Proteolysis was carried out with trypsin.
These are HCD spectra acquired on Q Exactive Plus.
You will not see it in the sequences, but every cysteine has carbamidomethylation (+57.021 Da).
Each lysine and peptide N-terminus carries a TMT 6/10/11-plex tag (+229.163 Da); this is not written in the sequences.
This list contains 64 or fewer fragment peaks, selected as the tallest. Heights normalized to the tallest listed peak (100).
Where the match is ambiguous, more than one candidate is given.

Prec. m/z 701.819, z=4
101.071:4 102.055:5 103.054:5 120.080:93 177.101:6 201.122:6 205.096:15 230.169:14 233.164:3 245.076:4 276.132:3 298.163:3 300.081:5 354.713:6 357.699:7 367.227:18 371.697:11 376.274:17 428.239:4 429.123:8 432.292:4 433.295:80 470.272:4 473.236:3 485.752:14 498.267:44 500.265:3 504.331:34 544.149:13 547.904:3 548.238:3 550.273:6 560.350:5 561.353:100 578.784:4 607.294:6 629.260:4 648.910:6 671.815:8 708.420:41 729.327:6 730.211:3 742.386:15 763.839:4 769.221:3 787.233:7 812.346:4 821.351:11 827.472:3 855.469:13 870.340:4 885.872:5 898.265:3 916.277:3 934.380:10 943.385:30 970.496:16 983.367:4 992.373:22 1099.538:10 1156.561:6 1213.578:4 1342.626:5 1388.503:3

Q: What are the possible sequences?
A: HMPFLDEGGEDS[Phospho]DEDIFGAGK, 0.99

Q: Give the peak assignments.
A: immonium E = 102.055, immonium F = 120.080, int. FG-CO = 177.101, int. FG = 205.096, cleaved tag = 230.169, int. DE = 245.076, int. FGA = 276.132, b3²⁺ = 298.163, y5²⁺ = 354.713, b1 = 367.227, b4²⁺ = 371.697, y1 = 376.274, b5²⁺ = 428.239, y2 = 433.295, a2 = 470.272, int. PFLD = 473.236, b6²⁺ = 485.752, b2 = 498.267, y3 = 504.331, b7²⁺ = 550.273, y4 = 561.353, b8²⁺ = 578.784, b9²⁺ = 607.294, b10²⁺ = 671.815, y5 = 708.420, b11²⁺ = 729.327, b4 = 742.386, b12-H3PO4²⁺ = 763.839, b13-H3PO4²⁺ = 821.351, a5 = 827.472, b5 = 855.469, b13²⁺ = 870.340, b14-H3PO4²⁺ = 885.872, b15-H3PO4²⁺ = 943.385, b6 = 970.496, b15-H2O²⁺ = 983.367, b15²⁺ = 992.373, b7 = 1099.538, b8 = 1156.561, b9 = 1213.578, b10 = 1342.626

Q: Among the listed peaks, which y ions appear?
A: y1, y2, y3, y4 and y5.

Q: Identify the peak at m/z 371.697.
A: m/z 371.697 is b4²⁺: the first 4 residues (HMPF), charge 2+.

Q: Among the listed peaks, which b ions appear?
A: b1, b2, b3, b4, b5, b6, b7, b8, b9, b10, b11, b13 and b15.